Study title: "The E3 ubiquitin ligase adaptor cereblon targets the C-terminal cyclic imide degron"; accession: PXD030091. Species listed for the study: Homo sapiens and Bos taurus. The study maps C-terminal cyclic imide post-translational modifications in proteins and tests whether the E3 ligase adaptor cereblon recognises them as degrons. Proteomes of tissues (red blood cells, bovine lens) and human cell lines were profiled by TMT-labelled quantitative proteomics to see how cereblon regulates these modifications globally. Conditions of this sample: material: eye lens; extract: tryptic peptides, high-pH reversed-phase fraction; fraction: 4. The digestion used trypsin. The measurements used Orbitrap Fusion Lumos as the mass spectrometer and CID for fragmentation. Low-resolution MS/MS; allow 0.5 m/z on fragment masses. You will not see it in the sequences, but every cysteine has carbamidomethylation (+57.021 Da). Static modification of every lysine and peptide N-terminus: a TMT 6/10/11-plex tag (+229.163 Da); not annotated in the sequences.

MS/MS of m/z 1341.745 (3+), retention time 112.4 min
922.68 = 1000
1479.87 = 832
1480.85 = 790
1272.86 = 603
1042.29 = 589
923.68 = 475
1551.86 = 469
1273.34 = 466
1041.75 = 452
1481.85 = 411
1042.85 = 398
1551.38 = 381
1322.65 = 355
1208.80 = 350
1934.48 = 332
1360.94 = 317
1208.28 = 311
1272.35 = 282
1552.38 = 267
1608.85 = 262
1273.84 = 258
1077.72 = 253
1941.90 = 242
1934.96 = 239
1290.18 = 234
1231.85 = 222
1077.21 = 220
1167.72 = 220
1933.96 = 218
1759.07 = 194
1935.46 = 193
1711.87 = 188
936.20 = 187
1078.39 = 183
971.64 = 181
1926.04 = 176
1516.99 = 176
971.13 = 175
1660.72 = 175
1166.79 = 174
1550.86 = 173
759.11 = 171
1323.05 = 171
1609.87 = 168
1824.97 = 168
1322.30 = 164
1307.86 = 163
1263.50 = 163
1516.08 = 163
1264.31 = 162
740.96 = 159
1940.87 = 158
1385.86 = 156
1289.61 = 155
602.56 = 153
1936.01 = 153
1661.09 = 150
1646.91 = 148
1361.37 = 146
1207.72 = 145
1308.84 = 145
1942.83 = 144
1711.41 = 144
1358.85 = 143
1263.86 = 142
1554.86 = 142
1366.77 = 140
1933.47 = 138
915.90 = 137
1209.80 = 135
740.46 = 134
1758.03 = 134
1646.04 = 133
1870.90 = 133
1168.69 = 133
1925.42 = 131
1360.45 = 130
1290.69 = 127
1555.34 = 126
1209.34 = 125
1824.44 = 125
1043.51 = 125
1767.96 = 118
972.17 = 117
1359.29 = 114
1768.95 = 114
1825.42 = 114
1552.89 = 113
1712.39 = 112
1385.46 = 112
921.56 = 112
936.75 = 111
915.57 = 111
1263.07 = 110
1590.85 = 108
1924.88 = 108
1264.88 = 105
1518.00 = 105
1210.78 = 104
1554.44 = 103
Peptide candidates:
  YGKDATNVGDEGGFAPNILEN(+0.98)KEALELLK (confidence 45%)
  YGKDATNVGDEGGFAPN(+0.98)ILENKEALELLK (confidence 40%)
Marked peaks (first sequence): 922.68 b4, 1479.87 b10, 1480.85 b10 isotope, 1272.86 y19^2, 1042.29 y14^2, 923.68 b4 isotope, 1551.38 y25^2, 1208.28 y18^2, 1608.85 b11 or y26^2, 1077.72 y15^2 or b6-NH3, 1759.07 y11, 1516.99 y9, 971.13 b15^2, 759.11 y9^2, 1307.86 b8, 1516.08 y24^2, 1940.87 b15, 602.56 y3, 1646.91 b25^2, 1308.84 b8 isotope, 1711.41 b26^2, 1358.85 y21^2, 1554.86 b23^2, 740.46 b10^2, 1646.04 y10, 1824.44 b28^2, 1767.96 b27^2, 936.75 y12^2, 915.57 y6, 1518.00 y9 isotope